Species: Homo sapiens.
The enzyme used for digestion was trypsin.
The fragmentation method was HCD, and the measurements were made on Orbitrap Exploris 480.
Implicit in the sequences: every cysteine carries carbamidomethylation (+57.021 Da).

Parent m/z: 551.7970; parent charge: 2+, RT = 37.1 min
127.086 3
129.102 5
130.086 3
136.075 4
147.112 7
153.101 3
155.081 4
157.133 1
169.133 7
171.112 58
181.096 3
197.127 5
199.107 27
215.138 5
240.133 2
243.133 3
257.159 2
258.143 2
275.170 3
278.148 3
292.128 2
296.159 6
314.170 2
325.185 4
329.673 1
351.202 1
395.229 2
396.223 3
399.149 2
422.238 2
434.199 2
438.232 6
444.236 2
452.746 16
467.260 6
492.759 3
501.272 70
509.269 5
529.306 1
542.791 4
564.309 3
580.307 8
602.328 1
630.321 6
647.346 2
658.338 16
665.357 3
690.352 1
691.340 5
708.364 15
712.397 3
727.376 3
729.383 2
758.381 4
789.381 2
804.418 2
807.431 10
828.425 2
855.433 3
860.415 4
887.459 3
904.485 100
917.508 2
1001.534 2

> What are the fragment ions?
y1 147.11, y2 275.17, y3 438.23, y4 509.27, y5 580.31, y6 708.36, y7 807.43, y8 904.49, y8++ 452.75, y9 1001.53, y9++ 501.27, b2 199.11, b3 296.16, b4 395.23, b7 665.36, b8 828.43, y1-H2O 129.10, y1-NH3 130.09, y2-H2O 257.16, y2-NH3 258.14, y6-NH3 691.34, y8-NH3 887.46, y8-NH3++ 444.24, y9-NH3++ 492.76, b2-H2O 181.10, b3-H2O 278.15, b7-H2O 647.35, a2 171.11, precursor-H2O++ 542.79, internal-PV-CO 169.13, internal-PV 197.13, internal-YQ 292.13, internal-PVQ 325.19, internal-PVQA 396.22, internal-PPVQ 422.24, internal-QAAY 434.20, internal-PVQAA 467.26, internal-PPVQAA 564.31, internal-PVQAAY 630.32, imm. Y 136.08

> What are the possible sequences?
{"TPPVQAAYQK": "very high, 99%"}

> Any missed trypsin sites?
No missed sites.

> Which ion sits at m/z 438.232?
m/z 438.232 represents y3, namely the last 3 residues (YQK), charge 1+.

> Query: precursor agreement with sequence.
Computed m/z 551.7982, giving -2.2 ppm error.

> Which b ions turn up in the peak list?
b2, b3, b4, b7 and b8.